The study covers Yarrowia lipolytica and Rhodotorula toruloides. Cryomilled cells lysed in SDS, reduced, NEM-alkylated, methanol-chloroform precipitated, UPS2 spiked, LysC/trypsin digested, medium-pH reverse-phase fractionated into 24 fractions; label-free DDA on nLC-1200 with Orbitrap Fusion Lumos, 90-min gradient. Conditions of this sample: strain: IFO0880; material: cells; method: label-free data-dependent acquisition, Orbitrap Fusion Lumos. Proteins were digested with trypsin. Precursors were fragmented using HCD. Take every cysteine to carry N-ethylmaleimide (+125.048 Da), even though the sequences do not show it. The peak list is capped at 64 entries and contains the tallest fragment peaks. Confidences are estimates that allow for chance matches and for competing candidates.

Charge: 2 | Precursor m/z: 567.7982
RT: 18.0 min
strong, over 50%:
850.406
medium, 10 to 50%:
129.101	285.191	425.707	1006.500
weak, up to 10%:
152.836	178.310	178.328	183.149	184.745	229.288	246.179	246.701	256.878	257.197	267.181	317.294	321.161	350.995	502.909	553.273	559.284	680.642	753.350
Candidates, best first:
  KGVPAEYGGTR, 90%
Cleavages seen: 4 of 10
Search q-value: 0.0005
Measured neutral mass: 1133.582 Da
Order not shown by the fragments: G2-V3, A5-E6, Y7-R11
Explained peaks: 850.41 [y8], 285.19 [b3], 1006.50 [y10], 425.71 [y8++], 553.27 [y5], 267.18 [b3-H2O], 753.35 [y7], 257.20 [a3], 559.28 [p-NH3++]